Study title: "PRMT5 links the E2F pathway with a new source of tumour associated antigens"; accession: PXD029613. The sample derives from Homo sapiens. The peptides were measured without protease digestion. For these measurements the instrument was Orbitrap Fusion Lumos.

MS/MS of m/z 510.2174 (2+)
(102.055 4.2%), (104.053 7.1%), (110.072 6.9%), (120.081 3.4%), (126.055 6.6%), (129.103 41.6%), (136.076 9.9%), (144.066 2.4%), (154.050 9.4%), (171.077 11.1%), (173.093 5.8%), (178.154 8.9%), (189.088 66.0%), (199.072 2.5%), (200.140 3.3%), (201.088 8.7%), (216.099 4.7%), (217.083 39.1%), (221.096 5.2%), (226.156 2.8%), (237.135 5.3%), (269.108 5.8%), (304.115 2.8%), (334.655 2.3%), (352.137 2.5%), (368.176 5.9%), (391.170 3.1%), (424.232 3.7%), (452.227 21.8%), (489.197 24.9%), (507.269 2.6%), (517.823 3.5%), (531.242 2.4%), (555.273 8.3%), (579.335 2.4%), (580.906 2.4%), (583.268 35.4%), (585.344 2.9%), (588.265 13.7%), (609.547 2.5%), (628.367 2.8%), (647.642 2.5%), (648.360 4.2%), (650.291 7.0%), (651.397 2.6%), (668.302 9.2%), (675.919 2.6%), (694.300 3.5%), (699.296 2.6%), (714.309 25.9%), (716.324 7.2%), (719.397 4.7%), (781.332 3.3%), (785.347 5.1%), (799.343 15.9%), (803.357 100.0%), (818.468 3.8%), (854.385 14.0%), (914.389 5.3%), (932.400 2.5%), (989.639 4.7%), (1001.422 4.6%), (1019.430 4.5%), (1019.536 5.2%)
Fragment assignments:
221.096 y2+
352.137 y3+
489.197 y4+
588.265 y5+
716.324 y6+
803.357 y7+
932.400 y8+
217.083 b2+
304.115 b3+
531.242 b5+
668.302 b6+
334.655 b6++
799.343 b7+
699.296 y6-NH3+
785.347 y7-H2O+
914.389 y8-H2O+
199.072 b2-H2O+
650.291 b6-H2O+
781.332 b7-H2O+
391.170 b7-H2O++
189.088 a2+
1019.430 precursor+
216.099 int. SQ
237.135 int. VH
269.108 int. HM
368.176 int. VHM
452.227 int. SQVH
102.055 immonium E
104.053 immonium M
110.072 immonium H
Call: SESQVHMMA
Chance of being right: 0.99
Chemical formula: C40H66N12O15S2 | Calculated monoisotopic mass: 1018.4212 Da | Precursor error: -0.9 ppm | Share of listed intensity explained: 60% | Bonds covered: 7 of 8 | Taxon: Homo sapiens | Measured neutral mass: 1018.420 Da